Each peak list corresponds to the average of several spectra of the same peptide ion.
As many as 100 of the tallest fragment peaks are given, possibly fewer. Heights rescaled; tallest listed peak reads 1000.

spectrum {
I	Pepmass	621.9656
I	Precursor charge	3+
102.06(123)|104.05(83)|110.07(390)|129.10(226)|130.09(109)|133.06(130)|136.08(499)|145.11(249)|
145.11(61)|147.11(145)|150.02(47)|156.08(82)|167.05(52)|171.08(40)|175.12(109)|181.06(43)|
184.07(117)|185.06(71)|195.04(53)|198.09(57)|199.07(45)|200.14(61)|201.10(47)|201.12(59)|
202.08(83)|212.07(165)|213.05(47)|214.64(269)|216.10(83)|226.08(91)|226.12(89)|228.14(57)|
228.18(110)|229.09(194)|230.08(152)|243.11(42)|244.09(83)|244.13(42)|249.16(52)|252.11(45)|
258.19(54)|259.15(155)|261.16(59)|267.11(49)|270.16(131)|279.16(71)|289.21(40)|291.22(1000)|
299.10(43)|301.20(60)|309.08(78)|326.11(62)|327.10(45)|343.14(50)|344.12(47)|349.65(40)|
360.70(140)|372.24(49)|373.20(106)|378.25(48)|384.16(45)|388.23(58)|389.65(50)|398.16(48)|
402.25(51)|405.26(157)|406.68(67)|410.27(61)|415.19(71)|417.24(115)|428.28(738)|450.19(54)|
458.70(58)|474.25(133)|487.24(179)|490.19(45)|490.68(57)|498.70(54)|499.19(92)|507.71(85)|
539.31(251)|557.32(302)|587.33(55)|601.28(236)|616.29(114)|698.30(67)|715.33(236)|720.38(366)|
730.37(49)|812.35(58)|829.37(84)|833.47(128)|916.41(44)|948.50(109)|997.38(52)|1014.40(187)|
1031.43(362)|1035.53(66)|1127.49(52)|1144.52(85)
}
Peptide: [iTRAQ4plex]-NNNNNNSDLYEHK[iTRAQ4plex] (prob. 0.99)
Formula: C71[13C]6H118N24[15N]2O28
Theoretical neutral mass: 1862.8751 Da
Intensity explained: 63%
Bond coverage: 12 of 12
Fragment assignments:
291.22,y1
428.28,y2
136.08,immonium Y
110.07,immonium H
720.38,y4
1031.43,b8
557.32,y3
214.64,y2²⁺
539.31,y3-H2O
145.11,tag ion
715.33,b5
601.28,b4
229.09,NN internal
1014.40,b8-NH3
487.24,b3
259.15,b1
360.70,y4²⁺
270.16,y3-H2O²⁺
833.47,y5
102.06,immonium E
184.07,NS-H2O internal
417.24,y5²⁺
616.29,prec-NH3³⁺
948.50,y6
373.20,b2
1144.52,b9
829.37,b6
202.08,NS internal
279.16,y3²⁺
698.30,b5-NH3
1035.53,y7
410.27,y2-H2O
812.35,b6-NH3
1127.49,b9-NH3
343.14,NNN internal
267.11,EH internal
201.10,NN-CO internal
916.41,b7

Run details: Sample species: Plasmodium falciparum. Fragmentation | HCD.